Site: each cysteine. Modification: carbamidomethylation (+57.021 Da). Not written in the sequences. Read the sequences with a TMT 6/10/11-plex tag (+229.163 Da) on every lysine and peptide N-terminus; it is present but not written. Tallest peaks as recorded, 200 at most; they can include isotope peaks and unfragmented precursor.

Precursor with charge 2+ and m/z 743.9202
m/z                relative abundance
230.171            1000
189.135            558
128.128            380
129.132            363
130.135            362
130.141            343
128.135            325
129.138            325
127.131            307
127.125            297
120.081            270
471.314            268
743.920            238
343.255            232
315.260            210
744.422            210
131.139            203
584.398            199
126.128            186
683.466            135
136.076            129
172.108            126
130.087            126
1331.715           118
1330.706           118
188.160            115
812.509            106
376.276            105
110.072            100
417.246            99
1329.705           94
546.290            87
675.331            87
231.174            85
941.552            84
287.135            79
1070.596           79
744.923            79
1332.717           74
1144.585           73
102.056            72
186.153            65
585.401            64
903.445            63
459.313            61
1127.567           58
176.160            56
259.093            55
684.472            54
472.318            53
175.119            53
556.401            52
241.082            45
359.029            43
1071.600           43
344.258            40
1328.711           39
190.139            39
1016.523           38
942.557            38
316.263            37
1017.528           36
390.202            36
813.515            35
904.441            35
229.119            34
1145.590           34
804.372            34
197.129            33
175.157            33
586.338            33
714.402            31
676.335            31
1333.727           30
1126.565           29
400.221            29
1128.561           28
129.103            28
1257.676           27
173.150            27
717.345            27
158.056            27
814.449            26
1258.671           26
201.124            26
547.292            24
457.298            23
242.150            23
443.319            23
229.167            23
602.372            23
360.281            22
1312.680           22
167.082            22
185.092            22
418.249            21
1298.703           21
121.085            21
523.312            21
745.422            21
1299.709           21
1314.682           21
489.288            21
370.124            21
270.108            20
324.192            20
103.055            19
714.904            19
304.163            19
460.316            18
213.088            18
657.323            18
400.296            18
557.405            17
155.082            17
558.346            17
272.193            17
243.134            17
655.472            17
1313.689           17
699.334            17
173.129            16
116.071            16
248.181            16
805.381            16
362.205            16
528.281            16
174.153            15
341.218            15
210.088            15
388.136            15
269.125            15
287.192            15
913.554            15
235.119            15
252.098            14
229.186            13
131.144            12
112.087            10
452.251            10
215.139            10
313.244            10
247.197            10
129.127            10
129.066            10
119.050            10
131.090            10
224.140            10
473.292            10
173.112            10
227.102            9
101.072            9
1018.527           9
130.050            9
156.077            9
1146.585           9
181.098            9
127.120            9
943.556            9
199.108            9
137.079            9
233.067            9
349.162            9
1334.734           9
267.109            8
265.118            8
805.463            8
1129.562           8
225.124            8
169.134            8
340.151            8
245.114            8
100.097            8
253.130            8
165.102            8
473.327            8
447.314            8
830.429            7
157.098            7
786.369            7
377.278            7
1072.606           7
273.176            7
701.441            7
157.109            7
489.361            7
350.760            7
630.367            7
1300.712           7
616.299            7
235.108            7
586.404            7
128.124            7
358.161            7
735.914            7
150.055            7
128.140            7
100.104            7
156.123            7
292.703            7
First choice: IQLVEEELDR[+14.0157] 0.90
Modifications: methylation on R10 | Molecular formula: C62[13C]4H112N15[15N]O22 | Theoretical neutral mass: 1485.8242 Da | Precursor error: +1.1 ppm | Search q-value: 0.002 | Residues whose order the peaks leave open: none
Ion assignments: 230.17: intact tag, 189.14: y1, 128.13: tag reporter, 129.13: tag reporter, 130.14: tag reporter, 130.14: tag reporter, 128.14: tag reporter, 129.14: tag reporter, 127.13: tag reporter, 127.13: tag reporter, 471.31: b2, 743.92: prec²⁺, 343.26: b1, 315.26: a1, 744.42: prec²⁺ M+1, 131.14: tag reporter, 584.40: b3, 126.13: tag reporter, 683.47: b4, 172.11: y1-NH3, 812.51: b5, 417.25: y3, 546.29: y4, 675.33: y5, 231.17: intact tag M+1, 941.55: b6, 287.14: y2-NH3, 1070.60: b7, 744.92: prec²⁺ M+2, 1144.59: y9, 102.06: E immonium, 585.40: b3 M+1, 903.45: y7, 1127.57: y9-NH3, 259.09: internal EE, 684.47: b4 M+1, 472.32: b2 M+1, 556.40: a3, 241.08: internal EE-H2O, 1071.60: b7 M+1, 344.26: b1 M+1, 190.14: y1 M+1, 1016.52: y8, 942.56: b6 M+1, 316.26: a1 M+1, 1017.53: y8 M+1, 813.52: b5 M+1, 904.44: y7 M+1, 229.12: internal VE, 1145.59: y9 M+1, 804.37: y6, 676.34: y5 M+1, 400.22: y3-NH3, 1128.56: y9-NH3 M+1, 201.12: internal VE-CO, 547.29: y4 M+1, 242.15: internal QL, 443.32: a2, 418.25: y3 M+1, 1298.70: b9, 745.42: prec²⁺ M+3, 1299.71: b9 M+1, 370.12: internal EEE-H2O, 304.16: y2, 657.32: y5-H2O, 557.41: a3 M+1, 243.13: internal EL, 655.47: a4, 805.38: y6 M+1, 528.28: y4-H2O, 341.22: internal QLV, 388.14: internal EEE, 913.55: a6, 131.14: tag reporter, 215.14: internal EL-CO, 129.13: tag reporter, 173.11: y1-NH3 M+1, 101.07: Q immonium, 1018.53: y8 M+2, 1146.59: y9 M+2, 127.12: tag reporter, 943.56: b6 M+2, 1129.56: y9-NH3 M+2, 225.12: internal EL-H2O, 340.15: internal VEE-H2O, 786.37: y6-H2O, 1072.61: b7 M+2, 1300.71: b9 M+2, 586.40: b3 M+2, 128.12: tag reporter, 358.16: internal VEE, 128.14: tag reporter

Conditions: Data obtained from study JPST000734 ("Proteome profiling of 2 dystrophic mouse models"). organism=Mus musculus. Experimental condition: strain: C57BL/6 background; material: tibialis anterior muscle; health: mixed: healthy and Duchenne muscular dystrophy models; time: 16 weeks of age; multiplexed genotypes: wild type, mdx, mdx52 (3 mice each); fraction: IEF fraction 49. The protein sample was treated with trypsin for digestion. Acquisition: HCD on Q Exactive.